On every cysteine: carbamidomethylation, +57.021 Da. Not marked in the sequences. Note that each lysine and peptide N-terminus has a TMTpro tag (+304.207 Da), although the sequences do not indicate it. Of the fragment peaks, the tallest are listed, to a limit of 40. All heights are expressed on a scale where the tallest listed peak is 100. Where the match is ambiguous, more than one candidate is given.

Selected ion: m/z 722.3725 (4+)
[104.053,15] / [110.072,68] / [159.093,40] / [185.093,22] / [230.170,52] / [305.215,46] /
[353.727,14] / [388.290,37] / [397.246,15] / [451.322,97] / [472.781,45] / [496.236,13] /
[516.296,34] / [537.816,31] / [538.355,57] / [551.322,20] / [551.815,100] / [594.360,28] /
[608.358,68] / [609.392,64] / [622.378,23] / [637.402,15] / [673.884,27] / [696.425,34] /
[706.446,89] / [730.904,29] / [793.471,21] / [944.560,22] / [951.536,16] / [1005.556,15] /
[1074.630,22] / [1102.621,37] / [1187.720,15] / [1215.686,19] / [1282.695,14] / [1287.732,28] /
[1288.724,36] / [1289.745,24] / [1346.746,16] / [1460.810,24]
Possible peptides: {"ELEQRAALMGGQVYFCYDK": "fairly confident"}
Chemical formula: C116[13C]14H202N28[15N]4O37S2
Precursor error: -3.2 ppm
Share of listed intensity explained: 37%
Backbone bonds with an ion: 6 of 18
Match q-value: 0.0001
Protein's organism: Mus musculus
Precursor neutral mass: 2885.461 Da
Matched peaks:
M immonium: 104.053
cleaved tag: 305.215
y1: 451.322
b6++: 516.296
b7++: 551.815
b8++: 608.358
b9++: 673.884
b11++: 730.904
a7: 1074.630
b7: 1102.621
b9: 1346.746
b11: 1460.810
Another precursor seems to contribute: RPISADSAIMNPASK (3+), giving y2 538.355, y3 609.392, y4 706.446, b6 944.560, y6 951.536

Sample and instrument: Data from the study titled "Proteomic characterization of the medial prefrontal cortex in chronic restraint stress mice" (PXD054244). Species sampled: Mus musculus. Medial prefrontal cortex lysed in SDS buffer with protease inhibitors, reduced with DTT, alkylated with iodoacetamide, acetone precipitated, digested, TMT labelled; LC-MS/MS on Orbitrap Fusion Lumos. The sample: material: medial prefrontal cortex. For digestion, trypsin was used. Measured on Orbitrap Fusion Lumos.